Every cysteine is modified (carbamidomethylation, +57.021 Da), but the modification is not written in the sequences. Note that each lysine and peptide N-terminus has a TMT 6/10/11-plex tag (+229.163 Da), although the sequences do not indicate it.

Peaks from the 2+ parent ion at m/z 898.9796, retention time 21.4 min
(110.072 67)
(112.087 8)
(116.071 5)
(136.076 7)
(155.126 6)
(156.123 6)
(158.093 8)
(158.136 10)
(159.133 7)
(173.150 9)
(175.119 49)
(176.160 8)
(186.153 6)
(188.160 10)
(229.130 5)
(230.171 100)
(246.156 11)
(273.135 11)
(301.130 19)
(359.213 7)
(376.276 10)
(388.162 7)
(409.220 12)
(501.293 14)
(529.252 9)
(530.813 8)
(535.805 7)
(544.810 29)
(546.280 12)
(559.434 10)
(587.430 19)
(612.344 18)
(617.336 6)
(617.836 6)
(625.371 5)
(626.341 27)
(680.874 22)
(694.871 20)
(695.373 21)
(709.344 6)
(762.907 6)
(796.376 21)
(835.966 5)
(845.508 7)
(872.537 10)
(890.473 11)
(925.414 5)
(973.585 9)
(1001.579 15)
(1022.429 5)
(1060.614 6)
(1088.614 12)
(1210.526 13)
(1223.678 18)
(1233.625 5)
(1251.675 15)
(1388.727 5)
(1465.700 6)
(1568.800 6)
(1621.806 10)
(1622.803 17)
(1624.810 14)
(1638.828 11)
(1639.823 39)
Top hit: KGNNESYHYAR, 99%
Calculated mass: 1795.9371 Da
Precursor mass error: +4.2 ppm
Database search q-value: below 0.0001
Residues whose order the peaks leave open: G2-N4
Assigned peaks: 175.119: y1+ +R; 246.156: y2+ +A; 409.220: y3+ +Y; 546.280: y4+ +H; 709.344: y5+ +Y; 796.376: y6+ +S; 925.414: y7+ +E; 1210.526: y10+ +GNN; 587.430: b1+ +K; 872.537: b4+ +GNN; 1001.579: b5+ +E; 501.293: b5++; 1088.614: b6+ +S; 544.810: b6++; 1251.675: b7+ +Y; 626.341: b7++; 1388.727: b8+ +H; 694.871: b8++; 158.093: y1-NH3+; 229.130: y2-NH3+; 529.252: y4-NH3+; 1022.429: y8-NH3+; 535.805: b6-H2O++; 617.336: b7-H2O++; 559.434: a1+; 973.585: a5+; 1060.614: a6+; 1223.678: a7+; 273.135: int YH-CO; 301.130: int YH; 388.162: int SYH; 110.072: immonium H; 112.087: immonium R-NH3; 136.076: immonium Y; 230.171: tag ion; 617.836: b7-H2O++ isotope; 695.373: b8++ isotope

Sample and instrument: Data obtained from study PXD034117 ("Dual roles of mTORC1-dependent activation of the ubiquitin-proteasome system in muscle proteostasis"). The origin of the sample is Mus musculus. Conditions of this sample: material: skeletal muscle. The protease used was trypsin. Acquisition was done on Q Exactive HF.